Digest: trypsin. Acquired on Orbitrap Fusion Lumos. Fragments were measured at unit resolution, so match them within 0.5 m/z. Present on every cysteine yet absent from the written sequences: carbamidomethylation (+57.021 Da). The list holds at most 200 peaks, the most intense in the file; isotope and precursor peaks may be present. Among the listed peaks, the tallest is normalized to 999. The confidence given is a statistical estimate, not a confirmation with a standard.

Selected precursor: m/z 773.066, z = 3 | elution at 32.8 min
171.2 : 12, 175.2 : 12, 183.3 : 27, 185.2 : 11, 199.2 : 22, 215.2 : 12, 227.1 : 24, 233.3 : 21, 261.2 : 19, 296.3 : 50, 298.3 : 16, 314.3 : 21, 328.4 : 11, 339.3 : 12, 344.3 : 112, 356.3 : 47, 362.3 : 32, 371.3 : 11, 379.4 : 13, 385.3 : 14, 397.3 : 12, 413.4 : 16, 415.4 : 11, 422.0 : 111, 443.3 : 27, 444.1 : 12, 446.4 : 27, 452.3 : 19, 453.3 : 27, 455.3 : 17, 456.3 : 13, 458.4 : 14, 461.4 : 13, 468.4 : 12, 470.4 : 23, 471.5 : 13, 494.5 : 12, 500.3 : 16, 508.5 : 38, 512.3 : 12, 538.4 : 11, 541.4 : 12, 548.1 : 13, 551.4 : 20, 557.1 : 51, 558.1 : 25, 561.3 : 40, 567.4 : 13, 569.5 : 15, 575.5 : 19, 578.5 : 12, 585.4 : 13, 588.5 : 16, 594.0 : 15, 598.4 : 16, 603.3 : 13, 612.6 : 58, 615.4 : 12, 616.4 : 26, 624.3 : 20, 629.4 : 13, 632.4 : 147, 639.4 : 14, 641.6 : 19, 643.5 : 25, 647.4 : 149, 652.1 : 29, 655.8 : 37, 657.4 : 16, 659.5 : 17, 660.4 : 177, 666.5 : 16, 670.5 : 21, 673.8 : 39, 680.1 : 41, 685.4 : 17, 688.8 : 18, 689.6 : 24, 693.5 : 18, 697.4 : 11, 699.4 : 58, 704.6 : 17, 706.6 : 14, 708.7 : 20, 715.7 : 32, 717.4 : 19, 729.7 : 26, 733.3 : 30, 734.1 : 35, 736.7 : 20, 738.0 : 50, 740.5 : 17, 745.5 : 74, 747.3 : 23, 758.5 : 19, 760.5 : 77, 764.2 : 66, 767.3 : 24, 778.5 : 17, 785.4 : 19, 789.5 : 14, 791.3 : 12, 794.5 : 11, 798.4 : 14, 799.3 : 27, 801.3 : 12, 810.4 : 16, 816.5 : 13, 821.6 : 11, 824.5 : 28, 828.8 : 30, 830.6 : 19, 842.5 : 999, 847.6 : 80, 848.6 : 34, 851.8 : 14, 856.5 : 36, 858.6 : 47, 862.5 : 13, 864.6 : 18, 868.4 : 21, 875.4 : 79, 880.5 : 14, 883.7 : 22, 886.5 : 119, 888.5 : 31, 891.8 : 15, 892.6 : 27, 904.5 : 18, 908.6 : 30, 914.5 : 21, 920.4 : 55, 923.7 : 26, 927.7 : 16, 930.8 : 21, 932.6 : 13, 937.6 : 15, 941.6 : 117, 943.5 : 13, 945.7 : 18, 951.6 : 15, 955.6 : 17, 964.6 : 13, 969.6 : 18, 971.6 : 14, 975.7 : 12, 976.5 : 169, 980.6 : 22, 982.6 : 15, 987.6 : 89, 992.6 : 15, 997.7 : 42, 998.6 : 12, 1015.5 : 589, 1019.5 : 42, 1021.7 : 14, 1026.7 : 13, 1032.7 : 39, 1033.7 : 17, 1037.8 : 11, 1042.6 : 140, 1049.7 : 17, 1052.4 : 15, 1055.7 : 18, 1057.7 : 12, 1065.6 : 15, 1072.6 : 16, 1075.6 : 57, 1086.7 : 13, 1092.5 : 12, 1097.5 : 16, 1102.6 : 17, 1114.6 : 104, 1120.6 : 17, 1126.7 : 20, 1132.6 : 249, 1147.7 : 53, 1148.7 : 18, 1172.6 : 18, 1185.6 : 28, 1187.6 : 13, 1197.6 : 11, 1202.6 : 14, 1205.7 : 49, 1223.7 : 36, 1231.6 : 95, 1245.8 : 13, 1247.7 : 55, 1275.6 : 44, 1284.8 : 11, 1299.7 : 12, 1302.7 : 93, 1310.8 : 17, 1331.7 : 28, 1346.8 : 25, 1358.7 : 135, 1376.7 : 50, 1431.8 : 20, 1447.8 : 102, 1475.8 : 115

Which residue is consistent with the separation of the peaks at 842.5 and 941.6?
Observed difference: 99.1. Matching residue: valine (V). Residue mass: 99.1.

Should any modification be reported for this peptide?
No modifications to list.

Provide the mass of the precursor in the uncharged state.
Evaluating 3 × (m/z − 1.00728) gives 2316.176 Da.

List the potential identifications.
AFRGEVPEEPYTVPIGEAVTR 0.99

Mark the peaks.
y8 (842.5), b9 (1015.5), b6 (660.4), y6 (632.4), y10 (1042.6), b12-H2O (1358.7), b8 (886.5), y9 (941.6), b13 (1475.8), y8 2+ (422.0), y20-H2O 2+ (1114.6), a13 (1447.8), y12 (1302.7), a9 (987.6), y7 (745.5), b12 (1376.7), y11 (1205.7), b11 (1275.6), b5 (561.3), y12 2+ (652.1), y8-H2O (824.5), y4 (446.4)

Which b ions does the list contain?
b5, b6, b8, b9, b11, b12 and b13.